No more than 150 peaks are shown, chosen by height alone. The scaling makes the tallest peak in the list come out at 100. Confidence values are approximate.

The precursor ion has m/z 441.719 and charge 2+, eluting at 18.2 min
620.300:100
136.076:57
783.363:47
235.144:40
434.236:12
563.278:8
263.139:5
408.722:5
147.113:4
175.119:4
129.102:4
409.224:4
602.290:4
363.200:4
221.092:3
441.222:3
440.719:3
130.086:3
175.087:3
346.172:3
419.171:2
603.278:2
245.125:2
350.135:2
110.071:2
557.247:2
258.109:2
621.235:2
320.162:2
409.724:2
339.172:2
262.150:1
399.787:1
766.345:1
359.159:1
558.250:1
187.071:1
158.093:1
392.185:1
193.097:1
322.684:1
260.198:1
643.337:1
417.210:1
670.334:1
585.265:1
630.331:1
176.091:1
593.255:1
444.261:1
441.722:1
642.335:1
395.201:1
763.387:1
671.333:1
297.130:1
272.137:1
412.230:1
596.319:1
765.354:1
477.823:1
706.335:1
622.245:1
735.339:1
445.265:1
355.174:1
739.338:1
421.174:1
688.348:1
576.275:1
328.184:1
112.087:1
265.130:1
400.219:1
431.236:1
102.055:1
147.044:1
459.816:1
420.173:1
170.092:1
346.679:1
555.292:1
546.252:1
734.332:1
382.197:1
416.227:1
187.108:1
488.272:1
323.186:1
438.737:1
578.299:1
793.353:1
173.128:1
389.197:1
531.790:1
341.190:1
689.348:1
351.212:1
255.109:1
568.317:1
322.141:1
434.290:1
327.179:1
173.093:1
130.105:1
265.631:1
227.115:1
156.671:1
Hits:
1. VYGEATSR, probability 0.99
Explained intensity: 77%
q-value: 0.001
Protein's organism: Bos taurus
Observed mass: 881.423 Da
Order taken from the database: none
Annotation: 620.30 -> y6, 136.08 -> imm Y, 783.36 -> y7, 235.14 -> a2, 434.24 -> y4, 563.28 -> y5, 263.14 -> b2, 175.12 -> y1, 602.29 -> y6-H2O, 363.20 -> y3, 221.09 -> int(YG), 346.17 -> y3-NH3, 603.28 -> b6-H2O, 350.14 -> int(YGE), 258.11 -> int(GEA), 320.16 -> b3, 262.15 -> y2, 359.16 -> int(GEAT), 187.07 -> int(GE), 158.09 -> y1-NH3, 392.19 -> y7²⁺, 193.10 -> int(YG-CO), 417.21 -> y4-NH3, 441.72 -> parent²⁺, 765.35 -> y7-H2O, 421.17 -> int(YGEA), 112.09 -> imm R-NH3, 102.06 -> imm E, 546.25 -> y5-NH3, 416.23 -> y4-H2O, 173.09 -> int(AT)

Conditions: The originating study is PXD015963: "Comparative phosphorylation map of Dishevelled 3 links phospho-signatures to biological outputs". The biological source of the sample is Homo sapiens. Sample details: strain: HEK293T; material: cells, anti-FLAG immunoprecipitate (DVL3 gel band); genotype: FLAG-DVL3 overexpression; treatment: RIPK4 co-expression; extract: unenriched digest. Protein cleavage by trypsin. Peptides were fragmented with HCD and the spectra were recorded on LTQ Orbitrap Elite.